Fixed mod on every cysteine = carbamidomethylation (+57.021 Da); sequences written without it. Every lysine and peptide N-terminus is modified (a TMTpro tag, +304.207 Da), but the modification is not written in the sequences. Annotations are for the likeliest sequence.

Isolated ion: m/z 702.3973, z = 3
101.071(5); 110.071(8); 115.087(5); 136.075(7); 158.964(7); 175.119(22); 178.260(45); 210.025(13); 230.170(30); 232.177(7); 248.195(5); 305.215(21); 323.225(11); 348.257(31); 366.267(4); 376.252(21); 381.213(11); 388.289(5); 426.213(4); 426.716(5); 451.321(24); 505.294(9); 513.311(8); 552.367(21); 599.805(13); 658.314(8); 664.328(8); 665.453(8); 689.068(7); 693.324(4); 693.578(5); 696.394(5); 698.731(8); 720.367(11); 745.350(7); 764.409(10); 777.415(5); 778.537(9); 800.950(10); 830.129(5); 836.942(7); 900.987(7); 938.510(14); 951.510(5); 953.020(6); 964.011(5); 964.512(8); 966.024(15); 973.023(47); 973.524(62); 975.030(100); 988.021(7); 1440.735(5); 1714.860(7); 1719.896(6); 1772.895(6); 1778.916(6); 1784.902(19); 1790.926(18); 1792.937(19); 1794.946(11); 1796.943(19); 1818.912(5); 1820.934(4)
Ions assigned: 451.321 = y1; 552.367 = y2; 665.453 = y3; 778.537 = y4; 800.950 = y11^2+; 376.252 = b1; 505.294 = b2; 764.409 = b5; 599.805 = b8^2+; 664.328 = b9^2+; 1440.735 = b10; 777.415 = b11^2+; 348.257 = a1; 696.394 = p-H2O^3+; 136.075 = imm Y; 305.215 = tag ion
Call: AEGTTYRDELLTK - near certain
Monoisotopic mass: 2104.1661 Da
Precursor mass error: +1.9 ppm
Explained intensity: 24%
Cleavages seen: 8 of 12
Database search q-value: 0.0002
Source protein: AP-3 complex subunit delta-1 (Ap3d1, O54774)
Protein positions: 387-399
Organism: Mus musculus

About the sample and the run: Species sampled: Mus musculus. Sample details: material: heart. Protease used: trypsin. Instrument used: Orbitrap Fusion Lumos. Fragmentation used: HCD.